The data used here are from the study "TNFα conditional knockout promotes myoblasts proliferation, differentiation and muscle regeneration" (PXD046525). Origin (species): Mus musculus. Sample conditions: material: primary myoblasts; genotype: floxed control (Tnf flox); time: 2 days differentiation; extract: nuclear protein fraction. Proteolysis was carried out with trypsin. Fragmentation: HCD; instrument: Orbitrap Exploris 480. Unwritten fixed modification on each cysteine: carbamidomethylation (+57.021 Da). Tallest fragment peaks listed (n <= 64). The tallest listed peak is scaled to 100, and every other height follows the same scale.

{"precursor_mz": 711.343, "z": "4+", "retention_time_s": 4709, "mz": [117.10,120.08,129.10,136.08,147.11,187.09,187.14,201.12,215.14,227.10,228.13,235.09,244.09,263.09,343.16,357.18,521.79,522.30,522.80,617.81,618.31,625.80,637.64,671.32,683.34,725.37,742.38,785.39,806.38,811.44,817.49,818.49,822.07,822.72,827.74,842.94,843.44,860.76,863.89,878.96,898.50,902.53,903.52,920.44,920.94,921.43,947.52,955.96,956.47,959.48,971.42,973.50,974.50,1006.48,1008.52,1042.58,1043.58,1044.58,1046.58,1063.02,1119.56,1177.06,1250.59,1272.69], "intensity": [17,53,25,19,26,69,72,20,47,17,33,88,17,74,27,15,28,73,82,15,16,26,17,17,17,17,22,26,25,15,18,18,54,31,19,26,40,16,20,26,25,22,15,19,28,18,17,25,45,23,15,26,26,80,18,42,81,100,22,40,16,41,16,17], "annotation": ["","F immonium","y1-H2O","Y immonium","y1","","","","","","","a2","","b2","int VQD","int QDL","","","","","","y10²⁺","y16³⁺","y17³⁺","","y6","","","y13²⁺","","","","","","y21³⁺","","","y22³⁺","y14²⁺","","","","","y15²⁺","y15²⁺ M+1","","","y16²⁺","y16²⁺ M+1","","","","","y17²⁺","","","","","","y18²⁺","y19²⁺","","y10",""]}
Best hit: MMVQDLITALDHSHPQHYTQAMFK
Conf.: 99%
Mods: none
Monoisotopic mass: 2841.3401 Da
Intensity explained: 37%
Bond coverage: 12 of 23
Observed mass: 2841.343 Da
Order not fixed by the main ion series: Q4-D5, H12-H14, P15-Y18, T19-F23